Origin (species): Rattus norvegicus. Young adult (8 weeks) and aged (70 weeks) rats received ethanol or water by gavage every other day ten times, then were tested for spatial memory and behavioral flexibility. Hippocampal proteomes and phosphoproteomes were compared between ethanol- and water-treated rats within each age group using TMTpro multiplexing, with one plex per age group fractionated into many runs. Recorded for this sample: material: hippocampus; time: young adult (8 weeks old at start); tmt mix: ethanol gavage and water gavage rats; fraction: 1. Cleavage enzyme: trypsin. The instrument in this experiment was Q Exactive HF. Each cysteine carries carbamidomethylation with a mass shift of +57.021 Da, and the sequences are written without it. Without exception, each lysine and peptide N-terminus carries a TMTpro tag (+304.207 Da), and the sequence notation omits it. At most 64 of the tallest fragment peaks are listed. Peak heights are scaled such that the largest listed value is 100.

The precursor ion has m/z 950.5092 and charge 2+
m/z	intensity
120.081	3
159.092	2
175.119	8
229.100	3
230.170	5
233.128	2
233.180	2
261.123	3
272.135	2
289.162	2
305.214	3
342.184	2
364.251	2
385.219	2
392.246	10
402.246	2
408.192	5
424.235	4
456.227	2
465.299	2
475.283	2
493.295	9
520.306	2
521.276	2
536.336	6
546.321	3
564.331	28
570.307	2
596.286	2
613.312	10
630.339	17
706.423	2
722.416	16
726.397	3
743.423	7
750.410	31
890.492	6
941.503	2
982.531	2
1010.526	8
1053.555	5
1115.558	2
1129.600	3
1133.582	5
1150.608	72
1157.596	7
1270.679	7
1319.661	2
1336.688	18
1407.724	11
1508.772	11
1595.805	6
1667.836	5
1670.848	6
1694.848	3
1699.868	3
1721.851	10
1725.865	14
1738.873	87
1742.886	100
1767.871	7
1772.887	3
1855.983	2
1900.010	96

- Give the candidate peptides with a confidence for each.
  STAWPYFLPMLNR (prob. 0.99)

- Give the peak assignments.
  precursor (1900.010); y9 (1150.608); b4 (750.410); b3 (564.331); y10 (1336.688); y5 (630.339); a4 (722.416); y12 (1508.772); y11 (1407.724); y5-NH3 (613.312); b1 (392.246); b2 (493.295); b6 (1010.526); y1 (175.119); b7 (1157.596); b8 (1270.679); y6 (743.423); a3 (536.336); y7 (890.492); internal-PYF (408.192); y8 (1053.555); y9-NH3 (1133.582); intact tag (305.214); b3-H2O (546.321); internal-PM (229.100); a7 (1129.600); F immonium (120.081); internal-PY (261.123); y6-NH3 (726.397); precursor-H2O²⁺ (941.503); y2-NH3 (272.135); internal-PYFL (521.276); y10-NH3 (1319.661); internal-LPM (342.184); y3 (402.246); internal-TAWP (456.227); a1 (364.251); internal-PY-CO (233.128); y3-NH3 (385.219); W immonium (159.092); a2 (465.299); y2 (289.162); b2-H2O (475.283); a6 (982.531)

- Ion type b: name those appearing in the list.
  b1, b2, b3, b4, b6, b7 and b8.

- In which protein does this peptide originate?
  V-type proton ATPase subunit H (Atp6v1h, A0A8I5ZWI2), residues 120 to 132.